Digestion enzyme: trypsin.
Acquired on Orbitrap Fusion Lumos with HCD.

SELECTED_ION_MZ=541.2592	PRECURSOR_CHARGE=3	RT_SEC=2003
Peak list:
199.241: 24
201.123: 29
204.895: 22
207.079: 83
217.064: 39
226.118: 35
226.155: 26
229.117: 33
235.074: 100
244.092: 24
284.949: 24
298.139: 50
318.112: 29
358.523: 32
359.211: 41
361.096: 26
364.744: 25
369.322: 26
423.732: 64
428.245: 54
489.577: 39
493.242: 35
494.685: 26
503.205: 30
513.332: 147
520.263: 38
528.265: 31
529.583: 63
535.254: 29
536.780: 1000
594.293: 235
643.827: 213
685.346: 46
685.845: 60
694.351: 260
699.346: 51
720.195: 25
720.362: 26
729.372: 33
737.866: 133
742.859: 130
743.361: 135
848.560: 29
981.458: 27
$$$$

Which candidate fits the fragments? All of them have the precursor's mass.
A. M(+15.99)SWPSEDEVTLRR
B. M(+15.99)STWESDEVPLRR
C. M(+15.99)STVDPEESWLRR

Answer: C

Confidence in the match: very strong
Fragment matches:
201.123 → internal-TV
207.079 → a2
217.064 → b2-H2O
235.074 → b2
318.112 → b3-H2O
359.211 → y5++
423.732 → y6++
528.265 → y8-NH3++
535.254 → precursor-H2O+++
536.780 → y8++
594.293 → y9++
643.827 → y10++
685.346 → y11-H2O++
685.845 → y11-NH3++
694.351 → y11++
737.866 → y12++